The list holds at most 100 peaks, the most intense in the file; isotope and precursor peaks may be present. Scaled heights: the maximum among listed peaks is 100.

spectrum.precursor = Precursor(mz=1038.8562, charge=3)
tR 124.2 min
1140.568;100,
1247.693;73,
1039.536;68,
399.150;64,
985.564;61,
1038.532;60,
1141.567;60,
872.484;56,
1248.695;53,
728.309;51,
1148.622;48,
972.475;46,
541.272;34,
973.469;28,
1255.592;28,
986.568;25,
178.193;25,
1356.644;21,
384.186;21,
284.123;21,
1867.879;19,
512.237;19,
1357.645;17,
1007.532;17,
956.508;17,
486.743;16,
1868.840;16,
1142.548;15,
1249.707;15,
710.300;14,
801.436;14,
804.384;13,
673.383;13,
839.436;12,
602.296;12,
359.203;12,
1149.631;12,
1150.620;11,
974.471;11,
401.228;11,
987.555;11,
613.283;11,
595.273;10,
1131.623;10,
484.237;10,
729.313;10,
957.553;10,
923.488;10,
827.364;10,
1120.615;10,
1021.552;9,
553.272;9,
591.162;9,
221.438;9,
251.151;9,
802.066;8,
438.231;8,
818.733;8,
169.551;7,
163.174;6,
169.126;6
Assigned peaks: 251.151 is internal HL, 284.123 is internal PAD, 384.186 is y3, 399.150 is internal PADD, 401.228 is b8(2+), 438.231 is internal PAPAT, 486.743 is y9(2+), 512.237 is internal PADDL, 602.296 is y5, 613.283 is internal PADDLT, 673.383 is b7, 801.436 is b8, 804.384 is y7, 872.484 is b9, 972.475 is y9, 985.564 is b10, 986.568 is b10+i, 1131.623 is b11-NH3, 1140.568 is y11, 1141.567 is y11+i, 1148.622 is b11, 1149.631 is b11+i, 1247.693 is b12, 1248.695 is b12+i, 1249.707 is b12+2i, 1255.592 is y12, 1356.644 is y13, 1357.645 is y13+i, 1867.879 is y18
Best candidate: KGSITSVQAIYVPADDLTDPAPATTFAHLD
P(correct): 90%
PTMs: none
Share of listed intensity explained: 62%
Bonds covered: 13 of 29
Species: Homo sapiens
Precursor neutral mass: 3113.547 Da
Termini: one end was not made by the enzyme
Stretches of unproven order: K1-V7, P13-L17, P20-A21, P22-A23, F26-A27, H28-D30

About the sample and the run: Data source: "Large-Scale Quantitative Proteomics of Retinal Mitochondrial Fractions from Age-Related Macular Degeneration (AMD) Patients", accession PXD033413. The sample comes from Homo sapiens. The sample: material: retinal pigment epithelium, organelle-enriched fraction; clinical group: no AMD (Minnesota Grading System stage 1). The enzyme used for digestion was trypsin. Instrument = Orbitrap Fusion Lumos.